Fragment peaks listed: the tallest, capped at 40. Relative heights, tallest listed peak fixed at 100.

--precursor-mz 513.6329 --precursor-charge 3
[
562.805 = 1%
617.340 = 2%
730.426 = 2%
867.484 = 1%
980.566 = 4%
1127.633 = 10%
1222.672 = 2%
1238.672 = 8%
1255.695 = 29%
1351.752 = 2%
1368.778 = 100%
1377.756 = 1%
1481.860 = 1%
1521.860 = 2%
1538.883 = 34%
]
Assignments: 617.340 y5; 730.426 y6; 867.484 y7; 980.566 y8; 1127.633 y9; 1222.672 b10; 1238.672 y10-NH3; 1255.695 y10; 1351.752 y11-NH3; 1368.778 y11; 1481.860 y12; 1538.883 parent
Candidates, best first:
1. GILQFLHIYHAVK, 0.99
Mods: none; Molecular formula: C75H115N19O16; Error: -0.0 ppm; Intensity explained: 98%; Bonds covered: 9 of 12; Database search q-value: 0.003; Termini: one end was not made by the enzyme

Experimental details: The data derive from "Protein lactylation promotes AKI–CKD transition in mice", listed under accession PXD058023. The sample is from Mus musculus. Recorded for this sample: material: kidney. Protein cleavage by trypsin. Instrument | timsTOF Pro. The software merged each recognised isotope cluster into one peak at charge 1.